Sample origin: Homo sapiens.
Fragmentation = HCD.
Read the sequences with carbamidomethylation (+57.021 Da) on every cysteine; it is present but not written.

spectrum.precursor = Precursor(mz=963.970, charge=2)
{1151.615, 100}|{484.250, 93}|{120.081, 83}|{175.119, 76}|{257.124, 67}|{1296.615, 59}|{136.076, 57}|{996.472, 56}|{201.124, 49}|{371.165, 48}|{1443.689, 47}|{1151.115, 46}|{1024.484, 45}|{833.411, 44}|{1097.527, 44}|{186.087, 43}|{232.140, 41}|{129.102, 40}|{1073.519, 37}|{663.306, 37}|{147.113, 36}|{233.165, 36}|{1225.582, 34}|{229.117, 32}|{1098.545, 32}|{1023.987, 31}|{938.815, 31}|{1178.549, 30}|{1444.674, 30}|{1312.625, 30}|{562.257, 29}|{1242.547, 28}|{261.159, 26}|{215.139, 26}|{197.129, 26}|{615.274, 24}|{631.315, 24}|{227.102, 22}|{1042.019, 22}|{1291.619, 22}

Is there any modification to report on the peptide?
Yes - carbamylation on the N-terminus.

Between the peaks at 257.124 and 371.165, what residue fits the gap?
gap=114.041; residue=asparagine (N); residue mass=114.043

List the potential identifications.
(carb)-AAANLFAQTYGLTGSQDR - 99%

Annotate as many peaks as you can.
[(120.08, "immonium F"), (136.08, "immonium Y"), (175.12, "y1+"), (186.09, "b2+"), (197.13, "LT-H2O internal"), (215.14, "LT internal"), (233.17, "LF-CO internal"), (257.12, "b3+"), (261.16, "LF internal"), (371.17, "b4+"), (484.25, "b5+"), (562.26, "y5+"), (631.32, "b6+"), (663.31, "y6+"), (833.41, "y8+"), (996.47, "y9+"), (1097.53, "y10+"), (1225.58, "y11+"), (1296.62, "y12+"), (1443.69, "y13+")]

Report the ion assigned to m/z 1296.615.
The signal at m/z 1296.615 corresponds to y12+, namely the last 12 residues (AQTYGLTGSQDR), charge 1+.

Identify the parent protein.
Ubiquitin-like modifier-activating enzyme 1 (UBA1, P22314), residues 767 to 784.

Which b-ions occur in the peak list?
b2, b3, b4, b5 and b6.